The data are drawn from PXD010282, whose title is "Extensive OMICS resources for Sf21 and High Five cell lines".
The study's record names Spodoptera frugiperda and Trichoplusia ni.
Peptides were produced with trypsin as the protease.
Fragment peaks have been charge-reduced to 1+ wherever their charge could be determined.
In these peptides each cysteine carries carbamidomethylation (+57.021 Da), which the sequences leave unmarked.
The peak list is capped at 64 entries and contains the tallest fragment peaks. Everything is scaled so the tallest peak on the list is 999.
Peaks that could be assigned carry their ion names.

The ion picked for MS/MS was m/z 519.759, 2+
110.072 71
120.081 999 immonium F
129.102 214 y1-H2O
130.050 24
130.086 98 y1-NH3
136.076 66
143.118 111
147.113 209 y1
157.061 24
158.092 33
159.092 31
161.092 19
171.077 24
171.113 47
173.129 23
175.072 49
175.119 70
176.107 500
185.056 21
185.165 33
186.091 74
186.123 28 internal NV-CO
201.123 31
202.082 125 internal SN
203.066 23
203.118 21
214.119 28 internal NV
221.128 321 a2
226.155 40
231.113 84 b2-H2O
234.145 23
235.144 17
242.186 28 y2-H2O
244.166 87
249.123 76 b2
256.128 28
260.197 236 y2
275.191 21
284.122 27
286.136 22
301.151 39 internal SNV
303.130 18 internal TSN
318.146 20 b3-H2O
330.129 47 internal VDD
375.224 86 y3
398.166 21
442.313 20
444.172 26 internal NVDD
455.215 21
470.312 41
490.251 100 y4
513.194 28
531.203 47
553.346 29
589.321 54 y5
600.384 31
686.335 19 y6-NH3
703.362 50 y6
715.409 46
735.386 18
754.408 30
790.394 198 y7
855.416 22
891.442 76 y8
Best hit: FTSNVDDLK
How sure: very strong
Close rivals: n/a
Formula: C45H71N11O17 | Bonds covered: 8 of 8 | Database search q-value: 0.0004